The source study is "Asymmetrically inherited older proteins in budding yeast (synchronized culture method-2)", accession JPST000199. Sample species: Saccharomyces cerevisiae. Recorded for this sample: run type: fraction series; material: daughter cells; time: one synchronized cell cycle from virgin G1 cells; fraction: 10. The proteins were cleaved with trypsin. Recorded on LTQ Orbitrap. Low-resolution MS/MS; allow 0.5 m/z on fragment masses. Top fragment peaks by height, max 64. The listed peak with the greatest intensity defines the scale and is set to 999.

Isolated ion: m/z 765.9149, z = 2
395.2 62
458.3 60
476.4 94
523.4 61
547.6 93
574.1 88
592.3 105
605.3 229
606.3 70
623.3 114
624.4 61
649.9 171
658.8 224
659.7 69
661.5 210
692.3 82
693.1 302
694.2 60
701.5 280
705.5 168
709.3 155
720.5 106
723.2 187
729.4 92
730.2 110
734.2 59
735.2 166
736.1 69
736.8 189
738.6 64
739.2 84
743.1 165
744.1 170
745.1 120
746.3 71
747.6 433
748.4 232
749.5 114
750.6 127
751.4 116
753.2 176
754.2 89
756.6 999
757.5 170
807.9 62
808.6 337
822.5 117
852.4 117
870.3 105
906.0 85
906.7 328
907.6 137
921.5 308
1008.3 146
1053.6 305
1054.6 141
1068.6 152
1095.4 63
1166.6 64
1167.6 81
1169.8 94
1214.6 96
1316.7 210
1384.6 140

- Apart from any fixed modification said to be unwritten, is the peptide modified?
  No modification to report.

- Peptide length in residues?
  Residues: 13.

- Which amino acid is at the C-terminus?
  Lysine, symbol K.

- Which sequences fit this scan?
  TIFTFIFNETGLK (99%)

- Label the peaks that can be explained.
    592.3 b5-H2O
  658.8 y11(2+)
  661.5 y6
  705.5 b6-H2O
  756.6 parent-H2O(2+)
  808.6 y7
  852.4 b7-H2O
  870.3 b7
  921.5 y8
  1068.6 y9
  1095.4 b9-H2O
  1169.8 y10
  1214.6 b10
  1316.7 y11
  1384.6 b12

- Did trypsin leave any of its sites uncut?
  Zero missed sites.

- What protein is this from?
  Nuclear cap-binding protein complex subunit 1 (STO1, P34160), residues 715 to 727.

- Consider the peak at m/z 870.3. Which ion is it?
  m/z: 870.3 | Ion: b7 | Description: the first 7 residues (TIFTFIF), charge 1+